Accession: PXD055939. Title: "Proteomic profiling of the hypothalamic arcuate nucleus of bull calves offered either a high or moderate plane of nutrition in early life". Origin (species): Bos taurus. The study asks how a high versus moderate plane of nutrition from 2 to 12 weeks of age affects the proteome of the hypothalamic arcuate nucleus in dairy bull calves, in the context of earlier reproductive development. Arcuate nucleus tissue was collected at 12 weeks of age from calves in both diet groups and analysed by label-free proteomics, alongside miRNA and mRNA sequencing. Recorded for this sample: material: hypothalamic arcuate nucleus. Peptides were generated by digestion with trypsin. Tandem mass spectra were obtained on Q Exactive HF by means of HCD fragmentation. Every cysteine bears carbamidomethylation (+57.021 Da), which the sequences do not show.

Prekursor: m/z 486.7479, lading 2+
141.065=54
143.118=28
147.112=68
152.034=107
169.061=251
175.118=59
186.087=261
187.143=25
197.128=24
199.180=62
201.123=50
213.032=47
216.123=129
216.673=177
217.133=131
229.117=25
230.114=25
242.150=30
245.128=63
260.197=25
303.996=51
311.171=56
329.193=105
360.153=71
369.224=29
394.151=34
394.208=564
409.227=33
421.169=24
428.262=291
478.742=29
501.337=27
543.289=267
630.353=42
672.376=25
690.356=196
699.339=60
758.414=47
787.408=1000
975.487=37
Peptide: GQPFDVGPR
Assignment confidence: high
Calculated mass: 971.4825 Da; Error: -1.3 ppm; Explained intensity: 70%; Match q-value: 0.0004; Species: Bos taurus
What each peak is: b2-NH3 169.061; y1 175.118; b2 186.087; internal-PF-CO 217.133; internal-PF 245.128; y3 329.193; internal-PFD 360.153; y7++ 394.208; y4 428.262; y5 543.289; y6 690.356; y7 787.408